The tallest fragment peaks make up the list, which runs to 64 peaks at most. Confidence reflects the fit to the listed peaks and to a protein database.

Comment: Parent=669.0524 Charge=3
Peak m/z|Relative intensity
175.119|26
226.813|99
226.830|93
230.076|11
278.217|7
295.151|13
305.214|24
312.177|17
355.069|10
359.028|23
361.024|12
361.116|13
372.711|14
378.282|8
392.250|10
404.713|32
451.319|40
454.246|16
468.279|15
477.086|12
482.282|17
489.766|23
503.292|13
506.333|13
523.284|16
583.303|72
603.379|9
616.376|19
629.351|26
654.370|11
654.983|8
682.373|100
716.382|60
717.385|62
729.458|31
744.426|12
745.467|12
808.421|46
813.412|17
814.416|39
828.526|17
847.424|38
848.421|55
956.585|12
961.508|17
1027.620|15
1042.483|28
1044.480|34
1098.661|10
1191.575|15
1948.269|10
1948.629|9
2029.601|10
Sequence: (tmtpro)-AM(ox)LGDVAAQVLLLQSR
How sure: near certain, 99%
Close rivals: none in contention
Mods: a TMTpro tag on the N-terminus and oxidation on M2
Formula: C81[13C]7H154N22[15N]2O26S
Monoisotopic mass: 2004.1362 Da
Bonds covered: 10 of 15
Neutral mass: 2004.135 Da
Order not shown by the fragments: A1-M2, L3-D5, L13-S15
Annotated peaks:
mz,ion
808.42,b5
729.46,y6
175.12,y1
305.21,tag ion
616.38,y5
828.53,y7
523.28,b2
1027.62,y9
503.29,y4
956.59,y8
1098.66,y10
Further peaks fit a co-eluting peptide: (tmtpro)-YDVMNDLMSFGIHR, 3+, precursor 668.00. Ions: y2 312.18, y4 482.28, b2 583.30, y5 629.35, b3 682.37, y6 716.38, b4 813.41, y7 847.42, b6 1042.48

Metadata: The digestion used trypsin. Which instrument? Orbitrap Fusion Lumos.